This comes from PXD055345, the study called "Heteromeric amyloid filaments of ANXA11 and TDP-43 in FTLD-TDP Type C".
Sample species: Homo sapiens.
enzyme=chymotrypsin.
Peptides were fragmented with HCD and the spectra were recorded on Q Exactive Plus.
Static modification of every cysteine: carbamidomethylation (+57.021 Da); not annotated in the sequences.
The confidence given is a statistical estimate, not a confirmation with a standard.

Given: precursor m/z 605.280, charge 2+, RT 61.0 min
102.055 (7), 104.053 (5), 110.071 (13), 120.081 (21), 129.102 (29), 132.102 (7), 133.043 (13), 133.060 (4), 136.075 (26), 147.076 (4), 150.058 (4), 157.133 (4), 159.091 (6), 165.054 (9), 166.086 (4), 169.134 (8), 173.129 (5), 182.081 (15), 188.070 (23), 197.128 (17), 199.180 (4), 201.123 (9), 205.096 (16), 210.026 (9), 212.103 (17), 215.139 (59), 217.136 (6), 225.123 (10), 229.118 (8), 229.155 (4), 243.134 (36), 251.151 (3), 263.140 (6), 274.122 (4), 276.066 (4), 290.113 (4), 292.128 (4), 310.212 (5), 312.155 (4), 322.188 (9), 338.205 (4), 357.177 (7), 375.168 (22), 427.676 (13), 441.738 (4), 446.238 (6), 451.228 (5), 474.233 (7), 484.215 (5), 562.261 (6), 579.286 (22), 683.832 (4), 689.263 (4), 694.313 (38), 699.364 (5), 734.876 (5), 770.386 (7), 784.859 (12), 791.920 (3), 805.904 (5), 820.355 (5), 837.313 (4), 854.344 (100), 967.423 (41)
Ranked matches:
1. ELICDQERF - 99%
Elemental formula: C51H80N14O18S | Explained intensity: 52% | Bond coverage: 7 of 8 | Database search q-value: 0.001
Peak identities: 102.055 = a_1 | 120.081 = Imm-F | 133.043 = Imm-C(cam) | 166.086 = y_1 | 215.139 = a_2 | 225.123 = b_2-H2O | 243.134 = b_2 | 274.122 = IC internal | 276.066 = CD internal | 322.188 = y_2 | 338.205 = b_3-H2O | 427.676 = y_6(2+) | 451.228 = y_3 | 484.215 = y_7(2+) | 562.261 = y_4-NH3 | 579.286 = y_4 | 694.313 = y_5 | 837.313 = y_6-NH3 | 854.344 = y_6 | 967.423 = y_7